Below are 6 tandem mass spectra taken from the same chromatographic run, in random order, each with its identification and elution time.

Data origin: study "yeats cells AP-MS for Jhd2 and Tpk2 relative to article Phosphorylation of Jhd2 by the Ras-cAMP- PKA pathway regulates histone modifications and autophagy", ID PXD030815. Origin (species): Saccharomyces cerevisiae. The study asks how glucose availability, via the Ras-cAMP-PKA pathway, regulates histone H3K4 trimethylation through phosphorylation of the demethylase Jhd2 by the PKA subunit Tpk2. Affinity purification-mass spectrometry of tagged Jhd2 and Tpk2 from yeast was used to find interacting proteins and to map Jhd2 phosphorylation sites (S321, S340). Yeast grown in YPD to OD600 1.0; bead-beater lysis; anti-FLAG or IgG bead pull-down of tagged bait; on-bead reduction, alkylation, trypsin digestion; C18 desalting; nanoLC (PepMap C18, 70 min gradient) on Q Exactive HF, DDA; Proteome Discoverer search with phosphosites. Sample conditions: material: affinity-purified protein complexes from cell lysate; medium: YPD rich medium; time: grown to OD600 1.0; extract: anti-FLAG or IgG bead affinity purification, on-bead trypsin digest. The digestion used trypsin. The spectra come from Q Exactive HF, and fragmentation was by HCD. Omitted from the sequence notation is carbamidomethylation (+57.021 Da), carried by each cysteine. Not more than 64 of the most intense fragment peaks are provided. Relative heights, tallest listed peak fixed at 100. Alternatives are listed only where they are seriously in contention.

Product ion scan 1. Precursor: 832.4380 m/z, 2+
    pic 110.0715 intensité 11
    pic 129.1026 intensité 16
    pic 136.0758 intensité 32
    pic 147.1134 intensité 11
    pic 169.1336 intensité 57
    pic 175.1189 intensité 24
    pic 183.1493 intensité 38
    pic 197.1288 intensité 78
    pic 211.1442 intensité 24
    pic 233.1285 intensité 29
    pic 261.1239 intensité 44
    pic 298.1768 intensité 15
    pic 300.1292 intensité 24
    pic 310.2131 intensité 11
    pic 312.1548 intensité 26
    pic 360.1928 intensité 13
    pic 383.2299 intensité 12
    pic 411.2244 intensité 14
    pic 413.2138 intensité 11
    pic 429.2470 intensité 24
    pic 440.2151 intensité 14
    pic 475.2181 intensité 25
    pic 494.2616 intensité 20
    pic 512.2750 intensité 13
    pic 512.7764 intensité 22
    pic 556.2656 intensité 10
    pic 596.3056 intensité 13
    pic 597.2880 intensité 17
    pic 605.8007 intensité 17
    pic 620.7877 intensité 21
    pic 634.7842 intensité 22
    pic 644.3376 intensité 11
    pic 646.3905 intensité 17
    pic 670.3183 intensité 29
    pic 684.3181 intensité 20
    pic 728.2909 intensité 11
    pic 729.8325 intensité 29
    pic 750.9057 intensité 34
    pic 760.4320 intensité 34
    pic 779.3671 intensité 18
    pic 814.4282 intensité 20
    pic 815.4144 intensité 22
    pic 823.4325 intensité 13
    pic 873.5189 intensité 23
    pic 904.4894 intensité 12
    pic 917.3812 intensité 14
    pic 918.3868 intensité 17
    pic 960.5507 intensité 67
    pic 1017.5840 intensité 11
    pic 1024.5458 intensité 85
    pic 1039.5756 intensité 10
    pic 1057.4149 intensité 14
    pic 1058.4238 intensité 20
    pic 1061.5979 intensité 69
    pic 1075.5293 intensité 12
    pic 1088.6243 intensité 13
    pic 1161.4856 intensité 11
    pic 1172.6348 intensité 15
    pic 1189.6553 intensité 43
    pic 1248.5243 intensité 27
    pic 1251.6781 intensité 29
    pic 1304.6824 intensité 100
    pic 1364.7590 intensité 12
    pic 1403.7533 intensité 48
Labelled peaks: y12 (1304.6824) | y10 (1061.5979) | y9 (960.5507) | y13 (1403.7533) | b2 (261.1239) | y11 (1189.6553) | y14 2+ (750.9057) | y7 (760.4320) | Imm-Y (136.0758) | a2 (233.1285) | PVD internal (312.1548) | b4 (475.2181) | y1 (175.1189) | y8 (873.5189) | y6 (646.3905) | y11-NH3 (1172.6348) | PVDQ internal (440.2151) | precursor-H2O 2+ (823.4325) | b3 (360.1928) | y12-NH3 2+ (644.3376)
Ranked matches:
1. YPVDQTSLNSGTLIR: near certain
Retention time: 26.3 min

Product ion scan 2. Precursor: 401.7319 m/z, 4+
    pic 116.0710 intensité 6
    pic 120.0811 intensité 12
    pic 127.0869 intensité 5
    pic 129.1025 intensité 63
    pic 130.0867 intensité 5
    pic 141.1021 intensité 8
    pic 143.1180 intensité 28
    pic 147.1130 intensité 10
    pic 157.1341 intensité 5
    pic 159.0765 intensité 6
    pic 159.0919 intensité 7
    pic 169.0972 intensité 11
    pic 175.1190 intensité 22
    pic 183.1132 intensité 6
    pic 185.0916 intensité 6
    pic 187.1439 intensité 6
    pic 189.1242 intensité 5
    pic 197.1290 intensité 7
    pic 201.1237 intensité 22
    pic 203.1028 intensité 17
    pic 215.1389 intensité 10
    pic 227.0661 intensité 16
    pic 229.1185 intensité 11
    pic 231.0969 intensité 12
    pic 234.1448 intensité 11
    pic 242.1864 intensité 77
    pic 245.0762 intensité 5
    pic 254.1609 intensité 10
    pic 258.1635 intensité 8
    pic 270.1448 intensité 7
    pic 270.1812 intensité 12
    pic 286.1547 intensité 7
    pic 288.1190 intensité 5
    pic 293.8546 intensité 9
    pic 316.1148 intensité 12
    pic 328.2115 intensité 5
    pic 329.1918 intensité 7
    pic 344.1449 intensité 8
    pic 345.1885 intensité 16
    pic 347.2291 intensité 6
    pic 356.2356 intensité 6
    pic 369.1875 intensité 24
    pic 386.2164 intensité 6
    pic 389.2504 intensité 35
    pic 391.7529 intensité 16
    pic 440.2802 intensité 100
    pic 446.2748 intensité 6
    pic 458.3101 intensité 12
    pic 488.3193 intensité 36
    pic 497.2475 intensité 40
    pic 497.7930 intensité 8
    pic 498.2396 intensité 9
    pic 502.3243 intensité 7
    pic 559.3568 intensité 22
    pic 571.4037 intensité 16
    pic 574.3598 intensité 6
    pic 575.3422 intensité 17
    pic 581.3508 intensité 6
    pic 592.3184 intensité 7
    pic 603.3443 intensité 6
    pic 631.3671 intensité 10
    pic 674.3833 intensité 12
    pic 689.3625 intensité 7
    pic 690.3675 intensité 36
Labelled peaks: y8 2+ (440.2802) | b4 (497.2475) | b3 (369.1875) | y1 (175.1190) | y7 2+ (391.7529) | b2 (254.1609) | y8 3+ (293.8546) | y9 2+ (497.7930) | b5-H2O (592.3184) | y3 (329.1918) | y5-NH3 (581.3508) | y6 2+ (356.2356)
Ranked matches:
1. RPDQIDPAILRPGR: near certain
Retention time: 14.6 min

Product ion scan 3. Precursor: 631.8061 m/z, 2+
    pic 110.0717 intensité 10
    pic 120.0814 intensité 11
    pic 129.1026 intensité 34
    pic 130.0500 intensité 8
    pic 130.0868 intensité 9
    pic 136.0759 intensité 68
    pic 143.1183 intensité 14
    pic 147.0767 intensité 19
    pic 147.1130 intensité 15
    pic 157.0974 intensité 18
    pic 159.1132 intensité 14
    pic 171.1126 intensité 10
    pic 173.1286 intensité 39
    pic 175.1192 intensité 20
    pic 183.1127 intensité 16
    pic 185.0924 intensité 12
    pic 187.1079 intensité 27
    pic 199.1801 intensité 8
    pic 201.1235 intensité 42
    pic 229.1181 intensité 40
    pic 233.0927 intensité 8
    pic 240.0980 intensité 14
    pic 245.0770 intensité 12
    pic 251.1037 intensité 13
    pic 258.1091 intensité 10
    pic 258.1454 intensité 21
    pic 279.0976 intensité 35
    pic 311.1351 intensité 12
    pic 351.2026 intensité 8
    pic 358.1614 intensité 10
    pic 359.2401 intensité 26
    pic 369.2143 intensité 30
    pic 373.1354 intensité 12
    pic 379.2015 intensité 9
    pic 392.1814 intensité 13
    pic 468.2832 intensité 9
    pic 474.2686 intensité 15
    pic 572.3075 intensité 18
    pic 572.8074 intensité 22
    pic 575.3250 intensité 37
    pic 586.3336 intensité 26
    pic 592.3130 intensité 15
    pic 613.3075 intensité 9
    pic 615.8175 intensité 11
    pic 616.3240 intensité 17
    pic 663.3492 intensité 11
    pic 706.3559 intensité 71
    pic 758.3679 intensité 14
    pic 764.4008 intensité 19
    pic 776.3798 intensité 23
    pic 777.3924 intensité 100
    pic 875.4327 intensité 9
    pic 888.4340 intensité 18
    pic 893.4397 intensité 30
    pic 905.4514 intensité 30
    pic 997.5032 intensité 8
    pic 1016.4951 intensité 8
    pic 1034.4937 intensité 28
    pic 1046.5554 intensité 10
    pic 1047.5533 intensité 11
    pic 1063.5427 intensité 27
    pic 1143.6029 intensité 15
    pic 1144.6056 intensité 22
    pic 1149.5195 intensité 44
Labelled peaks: y7 (777.3924) | y6 (706.3559) | y10 (1149.5195) | a2 (201.1235) | b2 (229.1181) | y8 (905.4514) | y9 (1034.4937) | y3 (359.2401) | y1 (175.1192) | y4 (474.2686) | DEQ internal (373.1354) | b3 (358.1614)
Ranked matches:
1. IDEQAMTDALR: near certain
Retention time: 24.3 min

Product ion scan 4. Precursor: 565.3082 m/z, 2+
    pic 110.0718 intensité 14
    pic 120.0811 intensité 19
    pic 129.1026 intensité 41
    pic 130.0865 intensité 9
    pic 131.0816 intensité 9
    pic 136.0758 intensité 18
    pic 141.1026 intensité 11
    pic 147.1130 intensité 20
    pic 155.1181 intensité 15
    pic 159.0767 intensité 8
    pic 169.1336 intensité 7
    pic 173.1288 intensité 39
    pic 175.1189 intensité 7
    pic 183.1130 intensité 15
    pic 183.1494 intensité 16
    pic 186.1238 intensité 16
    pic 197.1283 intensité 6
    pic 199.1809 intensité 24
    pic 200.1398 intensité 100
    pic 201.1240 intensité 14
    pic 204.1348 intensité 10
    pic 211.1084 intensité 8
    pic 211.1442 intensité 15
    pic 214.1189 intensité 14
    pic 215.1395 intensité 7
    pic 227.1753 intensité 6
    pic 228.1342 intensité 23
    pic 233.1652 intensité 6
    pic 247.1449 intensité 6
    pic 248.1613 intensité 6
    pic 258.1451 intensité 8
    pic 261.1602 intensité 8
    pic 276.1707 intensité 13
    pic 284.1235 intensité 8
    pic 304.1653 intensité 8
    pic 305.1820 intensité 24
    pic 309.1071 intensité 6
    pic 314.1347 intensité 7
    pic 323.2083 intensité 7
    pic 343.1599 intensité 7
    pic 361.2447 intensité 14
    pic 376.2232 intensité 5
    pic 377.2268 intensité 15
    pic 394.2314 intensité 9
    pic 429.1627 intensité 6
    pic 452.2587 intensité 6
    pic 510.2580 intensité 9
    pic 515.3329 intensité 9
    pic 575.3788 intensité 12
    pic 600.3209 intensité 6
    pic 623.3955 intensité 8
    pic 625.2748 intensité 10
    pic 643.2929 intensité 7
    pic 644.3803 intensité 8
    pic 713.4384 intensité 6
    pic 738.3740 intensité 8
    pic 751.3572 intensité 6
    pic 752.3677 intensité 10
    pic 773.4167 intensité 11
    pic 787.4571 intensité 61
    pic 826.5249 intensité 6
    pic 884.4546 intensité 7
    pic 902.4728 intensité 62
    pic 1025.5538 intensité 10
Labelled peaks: a2 (200.1398) | y7 (787.4571) | y1-H2O (129.1026) | b2 (228.1342) | y1 (147.1130) | y3 (361.2447) | y5 (575.3788) | y7 2+ (394.2314) | y1-NH3 (130.0865) | b2-NH3 (211.1084) | PDT internal (314.1347) | b3 (343.1599) | b7-H2O (751.3572) | DPDT internal (429.1627)
Ranked matches:
1. NIDPDTITIK: near certain
Retention time: 20.0 min

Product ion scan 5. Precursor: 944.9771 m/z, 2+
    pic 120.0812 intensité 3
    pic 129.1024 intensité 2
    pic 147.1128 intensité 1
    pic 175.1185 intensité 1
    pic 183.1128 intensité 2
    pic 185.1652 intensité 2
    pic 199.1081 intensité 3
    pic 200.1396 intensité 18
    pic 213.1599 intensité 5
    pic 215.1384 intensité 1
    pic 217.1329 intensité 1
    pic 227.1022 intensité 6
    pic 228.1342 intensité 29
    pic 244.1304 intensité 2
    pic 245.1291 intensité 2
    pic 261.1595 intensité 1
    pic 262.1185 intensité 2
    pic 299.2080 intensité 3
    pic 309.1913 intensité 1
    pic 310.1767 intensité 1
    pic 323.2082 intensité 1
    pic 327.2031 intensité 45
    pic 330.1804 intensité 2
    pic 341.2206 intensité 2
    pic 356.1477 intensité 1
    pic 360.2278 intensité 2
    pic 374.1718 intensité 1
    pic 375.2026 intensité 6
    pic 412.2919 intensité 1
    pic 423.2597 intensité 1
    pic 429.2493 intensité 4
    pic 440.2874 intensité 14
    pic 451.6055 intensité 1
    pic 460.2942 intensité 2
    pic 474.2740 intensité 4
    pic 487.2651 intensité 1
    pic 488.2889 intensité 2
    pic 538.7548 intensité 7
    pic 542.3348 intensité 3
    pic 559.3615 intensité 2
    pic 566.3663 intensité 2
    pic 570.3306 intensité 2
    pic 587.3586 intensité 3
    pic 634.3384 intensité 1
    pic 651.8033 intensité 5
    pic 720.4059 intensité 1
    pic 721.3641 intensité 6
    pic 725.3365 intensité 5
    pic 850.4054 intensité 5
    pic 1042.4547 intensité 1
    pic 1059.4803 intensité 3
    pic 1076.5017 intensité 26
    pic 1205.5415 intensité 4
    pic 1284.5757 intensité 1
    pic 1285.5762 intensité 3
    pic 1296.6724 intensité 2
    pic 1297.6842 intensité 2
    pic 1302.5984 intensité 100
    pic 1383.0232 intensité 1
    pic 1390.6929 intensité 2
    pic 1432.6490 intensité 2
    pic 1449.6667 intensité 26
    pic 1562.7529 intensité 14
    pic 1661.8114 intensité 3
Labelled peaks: y11 (1302.5984) | b3 (327.2031) | b2 (228.1342) | y12 (1449.6667) | y9 (1076.5017) | a2 (200.1396) | b4 (440.2874) | y13 (1562.7529) | y9 2+ (538.7548) | y6 (721.3641) | y2-NH3 (227.1022) | y12 2+ (725.3365) | IV internal (213.1599) | y7 (850.4054) | y11 2+ (651.8033) | y10 (1205.5415) | y14 (1661.8114) | y11-NH3 (1285.5762) | b5 (587.3586) | Imm-F (120.0812) | y9-NH3 (1059.4803) | a3 (299.2080) | y2 (244.1304) | a5 (559.3615) | IV-CO internal (185.1652) | FP internal (245.1291) | VLF internal (360.2278) | b5-NH3 (570.3306) | y12-NH3 (1432.6490) | b4-NH3 (423.2597) | a4 (412.2919) | LF internal (261.1595) | y4 (487.2651) | FP-CO internal (217.1329) | b3-NH3 (310.1767) | FPE internal (374.1718) | b3-H2O (309.1913) | EPE internal (356.1477)
Ranked matches:
1. NIVLFPEPEESFSRPQ: near certain
Retention time: 41.0 min

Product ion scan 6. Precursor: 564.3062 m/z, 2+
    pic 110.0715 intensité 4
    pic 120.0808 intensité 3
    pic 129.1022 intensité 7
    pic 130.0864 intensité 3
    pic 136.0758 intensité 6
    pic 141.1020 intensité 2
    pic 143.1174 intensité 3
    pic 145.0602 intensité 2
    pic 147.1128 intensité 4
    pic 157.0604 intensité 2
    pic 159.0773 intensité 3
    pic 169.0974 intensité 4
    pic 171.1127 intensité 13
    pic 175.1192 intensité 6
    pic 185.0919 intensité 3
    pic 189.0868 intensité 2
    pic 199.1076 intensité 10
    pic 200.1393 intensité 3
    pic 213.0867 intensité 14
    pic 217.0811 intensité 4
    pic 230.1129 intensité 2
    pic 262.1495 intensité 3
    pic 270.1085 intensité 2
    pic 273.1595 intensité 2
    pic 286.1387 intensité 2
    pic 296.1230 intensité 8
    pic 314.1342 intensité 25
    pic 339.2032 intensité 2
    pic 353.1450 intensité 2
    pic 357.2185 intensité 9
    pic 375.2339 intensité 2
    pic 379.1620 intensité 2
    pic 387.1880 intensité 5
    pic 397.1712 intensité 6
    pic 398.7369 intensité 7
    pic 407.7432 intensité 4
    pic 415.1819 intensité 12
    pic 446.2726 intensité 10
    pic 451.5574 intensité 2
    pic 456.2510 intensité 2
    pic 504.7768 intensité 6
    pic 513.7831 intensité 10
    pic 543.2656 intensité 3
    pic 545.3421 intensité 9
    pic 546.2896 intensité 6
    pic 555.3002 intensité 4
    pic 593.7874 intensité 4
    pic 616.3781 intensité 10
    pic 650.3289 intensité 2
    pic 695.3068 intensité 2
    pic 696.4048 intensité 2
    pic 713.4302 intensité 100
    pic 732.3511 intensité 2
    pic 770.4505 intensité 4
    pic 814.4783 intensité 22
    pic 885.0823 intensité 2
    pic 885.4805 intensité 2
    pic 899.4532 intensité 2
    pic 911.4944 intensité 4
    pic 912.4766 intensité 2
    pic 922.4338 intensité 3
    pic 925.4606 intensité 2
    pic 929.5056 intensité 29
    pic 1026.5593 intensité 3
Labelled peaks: y7 (713.4302) | y9 (929.5056) | b3 (314.1342) | y8 (814.4783) | PD internal (213.0867) | a2 (171.1127) | b4 (415.1819) | y4 (446.2726) | y10 2+ (513.7831) | b2 (199.1076) | y6 (616.3781) | y7 2+ (357.2185) | y5 (545.3421) | b3-H2O (296.1230) | y8-H2O 2+ (398.7369) | y10-H2O 2+ (504.7768) | b4-H2O (397.1712) | y1 (175.1192) | a4 (387.1880) | precursor-H2O 2+ (555.3002) | y8 2+ (407.7432) | DT internal (217.0811) | y9-H2O (911.4944) | PA internal (169.0974) | y10 (1026.5593) | y2 (262.1495) | PD-CO internal (185.0919) | y9-H2O 2+ (456.2510) | PAVA internal (339.2032) | DT-CO internal (189.0868) | a3 (286.1387) | y7-NH3 (696.4048) | PA-CO internal (141.1020) | y9-NH3 (912.4766) | y3 (375.2339)
Ranked matches:
1. TPDTPAVAISR: near certain
Retention time: 12.7 min